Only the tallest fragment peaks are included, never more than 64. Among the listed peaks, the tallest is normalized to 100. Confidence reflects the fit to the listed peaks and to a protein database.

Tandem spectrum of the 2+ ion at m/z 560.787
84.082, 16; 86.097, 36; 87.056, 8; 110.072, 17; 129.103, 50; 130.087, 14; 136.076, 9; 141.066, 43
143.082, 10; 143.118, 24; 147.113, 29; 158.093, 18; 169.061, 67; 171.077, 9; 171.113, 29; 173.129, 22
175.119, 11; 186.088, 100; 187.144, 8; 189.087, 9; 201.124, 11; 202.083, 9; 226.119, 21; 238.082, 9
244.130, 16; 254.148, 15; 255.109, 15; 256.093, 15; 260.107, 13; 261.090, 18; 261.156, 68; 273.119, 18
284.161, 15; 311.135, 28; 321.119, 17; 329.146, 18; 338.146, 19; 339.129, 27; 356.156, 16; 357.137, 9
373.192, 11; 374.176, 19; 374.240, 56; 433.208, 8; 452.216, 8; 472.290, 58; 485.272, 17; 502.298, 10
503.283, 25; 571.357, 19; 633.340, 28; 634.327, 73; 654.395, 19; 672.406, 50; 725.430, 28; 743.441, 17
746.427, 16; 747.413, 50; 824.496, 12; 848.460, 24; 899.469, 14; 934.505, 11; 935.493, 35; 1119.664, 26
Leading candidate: ANSTIMQ[Deamidated]LNK, probability 0.80
Observed mass: 1119.559 Da
Fragment assignments: 186.088 b2, 634.327 y5, 261.156 y2, 169.061 b2-NH3, 374.240 y3, 129.103 y1-H2O, 747.413 y6, 86.097 imm L/I, 935.493 y8, 147.113 y1, 503.283 y4, 848.460 y7, 374.176 internal-IMQ[Deamidated], 158.093 a2, 261.090 internal-MQ[Deamidated], 273.119 b3, 485.272 y4-H2O, 84.082 imm K-NH3, 244.130 y2-NH3, 356.156 b4-H2O, 256.093 b3-NH3, 255.109 b3-H2O, 130.087 y1-NH3, 189.087 internal-ST, 357.137 b4-NH3, 171.077 internal-ST-H2O, 202.083 internal-NS, 87.056 imm N

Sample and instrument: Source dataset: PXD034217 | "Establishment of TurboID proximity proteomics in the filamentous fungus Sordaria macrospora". The origin of the sample is Sordaria macrospora. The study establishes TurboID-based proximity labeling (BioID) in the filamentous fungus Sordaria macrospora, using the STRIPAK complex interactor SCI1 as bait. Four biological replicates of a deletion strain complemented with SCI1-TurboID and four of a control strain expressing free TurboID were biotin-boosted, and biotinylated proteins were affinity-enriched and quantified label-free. Conditions of this sample: material: mycelium; medium: Sordaria Westergaard's medium with 50 nM biotin and 40 mg/L arginine; time: 4 days growth; treatment: biotin boost 10 µM, 30 min; extract: biotin affinity purification (Strep-Tactin). Digested with trypsin. Instrument | Q Exactive HF. The software merged each recognised isotope cluster into one peak at charge 1.